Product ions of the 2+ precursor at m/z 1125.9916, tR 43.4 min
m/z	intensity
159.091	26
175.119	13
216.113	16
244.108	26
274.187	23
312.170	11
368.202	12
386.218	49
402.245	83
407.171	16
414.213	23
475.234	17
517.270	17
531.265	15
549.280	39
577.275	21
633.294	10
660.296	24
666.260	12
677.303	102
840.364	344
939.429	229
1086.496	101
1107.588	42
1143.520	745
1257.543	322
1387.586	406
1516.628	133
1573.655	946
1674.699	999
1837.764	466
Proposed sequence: GLGWYTGEEDGFVYC[Carbamidomethyl]DQVR, very high, 99%
Modifications: carbamidomethylation on C15 | Calculated mass: 2249.9688 Da | Precursor mass error: -0.1 ppm | Measured neutral mass: 2249.969 Da | Order not shown by the fragments: G1-W4, E9-D10
Annotation:
159.091	26	imm. W
175.119	13	y1
216.113	16	GW-CO internal
244.108	26	GW internal
274.187	23	y2
312.170	11	?
368.202	12	?
386.218	49	a4
402.245	83	y3
407.171	16	GWY internal
414.213	23	b4
475.234	17	?
517.270	17	y4
531.265	15	?
549.280	39	a5
577.275	21	b5
633.294	10	?
660.296	24	?
666.260	12	?
677.303	102	y5
840.364	344	y6
939.429	229	y7
1086.496	101	y8
1107.588	42	?
1143.520	745	y9
1257.543	322	?
1387.586	406	y11
1516.628	133	y12
1573.655	946	y13
1674.699	999	y14
1837.764	466	y15

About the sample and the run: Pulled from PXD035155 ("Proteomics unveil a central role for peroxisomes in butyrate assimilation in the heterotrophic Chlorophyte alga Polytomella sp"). This one is from Polytomella sp. SAG 198.80. Conditions of this sample: strain: SAG 198.80; material: cells; medium: HBP medium with butyrate (1 gC/L); time: exponential growth phase. Proteolysis: trypsin. Instrument for these spectra: Q Exactive HF.